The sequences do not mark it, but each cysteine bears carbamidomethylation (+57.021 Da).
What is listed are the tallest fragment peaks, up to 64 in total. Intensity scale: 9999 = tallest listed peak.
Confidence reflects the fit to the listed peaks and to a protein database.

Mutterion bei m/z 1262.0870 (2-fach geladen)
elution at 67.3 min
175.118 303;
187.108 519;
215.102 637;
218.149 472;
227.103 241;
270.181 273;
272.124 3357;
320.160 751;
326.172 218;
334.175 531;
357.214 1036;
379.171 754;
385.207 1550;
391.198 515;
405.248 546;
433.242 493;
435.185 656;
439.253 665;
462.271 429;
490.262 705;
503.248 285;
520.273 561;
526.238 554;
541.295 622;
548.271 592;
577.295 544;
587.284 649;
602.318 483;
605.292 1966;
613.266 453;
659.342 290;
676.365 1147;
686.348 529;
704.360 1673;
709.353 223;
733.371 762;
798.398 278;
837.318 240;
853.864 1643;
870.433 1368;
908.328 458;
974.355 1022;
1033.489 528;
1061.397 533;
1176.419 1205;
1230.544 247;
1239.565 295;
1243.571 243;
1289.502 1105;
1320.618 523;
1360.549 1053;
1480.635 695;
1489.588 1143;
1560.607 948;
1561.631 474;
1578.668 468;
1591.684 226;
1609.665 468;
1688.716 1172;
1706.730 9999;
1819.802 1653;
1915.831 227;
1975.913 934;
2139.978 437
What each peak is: a2 at 187.108, b2 at 215.102, y2 at 218.149, internal-PE at 227.103, internal-VGL at 270.181, b3 at 272.124, internal-YGV at 320.160, internal-GLY at 334.175, a4 at 357.214, b4 at 385.207, internal-GLYG at 391.198, internal-VGLY at 433.242, internal-VIPE at 439.253, a5 at 520.273, b5 at 548.271, a6 at 577.295, b6-18 at 587.284, b6 at 605.292, a7 at 676.365, b7-18 at 686.348, b7 at 704.360, y7 at 733.371, y15(2+) at 853.864, y8 at 870.433, y9 at 1033.489, y12 at 1320.618, y13 at 1480.635, y14 at 1609.665, y15-18 at 1688.716, y15 at 1706.730, y16 at 1819.802, y18 at 1975.913
Possible peptides: {"DVGLYGVIPECGETYHSDLAEAK": 0.99}
Matched intensity: 69%
Cleavages seen: 14 of 22
From protein: Ras GTPase-activating-like protein IQGAP1 (IQGAP1, P46940)
Species: Homo sapiens
Observed mass: 2522.159 Da
Stretches of unproven order: D1-V2, G12-T14, S17-E21, A22-K23

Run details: This one is from Homo sapiens. Recorded for this sample: clinical group: rheumatoid arthritis; material: CD4+ T cells; treatment: tocilizumab; time: 4 months; method: LC-MS/MS Q Exactive. The method of fragmentation was HCD.